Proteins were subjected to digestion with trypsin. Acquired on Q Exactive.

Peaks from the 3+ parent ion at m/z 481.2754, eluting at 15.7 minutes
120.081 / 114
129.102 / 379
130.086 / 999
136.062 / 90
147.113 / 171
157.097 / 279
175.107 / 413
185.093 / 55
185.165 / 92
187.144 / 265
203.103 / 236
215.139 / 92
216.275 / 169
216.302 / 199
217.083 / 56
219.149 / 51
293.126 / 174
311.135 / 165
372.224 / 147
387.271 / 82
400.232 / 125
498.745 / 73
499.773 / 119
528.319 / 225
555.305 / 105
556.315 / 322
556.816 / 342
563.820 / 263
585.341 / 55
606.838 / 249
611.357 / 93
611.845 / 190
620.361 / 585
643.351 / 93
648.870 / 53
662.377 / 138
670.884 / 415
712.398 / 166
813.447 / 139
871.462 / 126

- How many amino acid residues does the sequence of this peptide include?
  13 residues long.

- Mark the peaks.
  y_1 (147.113) | y_4 (372.224) | y_5 (528.319) | y_6 (643.351) | y_8 (871.462) | y_10^2+ (563.820) | y_11^2+ (620.361) | y_12^2+ (670.884) | b_2 (203.103) | y_1-H2O (129.102) | y_1-NH3 (130.086) | y_10-NH3^2+ (555.305) | y_11-H2O^2+ (611.357) | y_11-NH3^2+ (611.845) | y_12-NH3^2+ (662.377) | b_2-H2O (185.093) | a_2 (175.107) | TI-CO internal (187.144) | TI internal (215.139)

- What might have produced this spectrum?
  TTIVRDLDRPGAK - 0.99

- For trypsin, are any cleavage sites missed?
  After R5; 1 in total.